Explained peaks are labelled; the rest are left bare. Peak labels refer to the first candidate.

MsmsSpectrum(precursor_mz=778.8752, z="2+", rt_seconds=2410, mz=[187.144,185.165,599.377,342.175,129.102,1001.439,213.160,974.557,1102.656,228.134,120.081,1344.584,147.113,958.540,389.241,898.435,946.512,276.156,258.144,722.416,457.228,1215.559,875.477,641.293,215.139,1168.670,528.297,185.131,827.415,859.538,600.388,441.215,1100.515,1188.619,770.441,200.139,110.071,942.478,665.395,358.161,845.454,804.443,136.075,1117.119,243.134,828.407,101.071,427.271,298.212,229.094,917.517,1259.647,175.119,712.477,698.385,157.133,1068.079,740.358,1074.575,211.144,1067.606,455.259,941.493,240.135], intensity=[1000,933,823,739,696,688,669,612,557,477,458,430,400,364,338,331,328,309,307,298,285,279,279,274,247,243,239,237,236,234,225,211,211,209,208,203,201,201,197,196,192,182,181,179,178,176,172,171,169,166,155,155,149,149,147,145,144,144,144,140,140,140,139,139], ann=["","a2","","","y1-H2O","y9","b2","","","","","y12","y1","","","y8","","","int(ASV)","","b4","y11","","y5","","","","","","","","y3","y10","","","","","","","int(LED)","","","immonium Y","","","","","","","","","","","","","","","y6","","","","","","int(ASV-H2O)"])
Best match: VLEDVCASVAEYMK - 0.99
Modifications: none; Elemental formula: C67H109N15O23S2; Calculated monoisotopic mass: 1555.7262 Da; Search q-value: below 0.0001; Protein match: N-acetylglucosamine-6-phosphate deacetylase (Amuc_0948, B2UQP5); Residues: 104-117; Neutral mass: 1555.736 Da; Order not fixed by the main ion series: V1-L2, A7-S8, A10-E11, Y12-M13
Likely co-fragmented peptide: INNLKDFLPLLEK, 2+, precursor 778.96. Ions: 228.134 (b2); 276.156 (y2); 342.175 (b3); 389.241 (y3); 455.259 (b4); 599.377 (y5); 698.385 (b6); 845.454 (b7); 958.540 (b8); 974.557 (y8); 1102.656 (y9); 1168.670 (b10)

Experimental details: Derived from Akkermansia muciniphila ATCC BAA-835. Conditions of this sample: strain: MucT (ATCC BAA-835); material: cells; medium: basal medium; treatment: vehicle control; time: 21 h. The proteins were cleaved with trypsin. Acquired on Orbitrap Exploris 480 with HCD.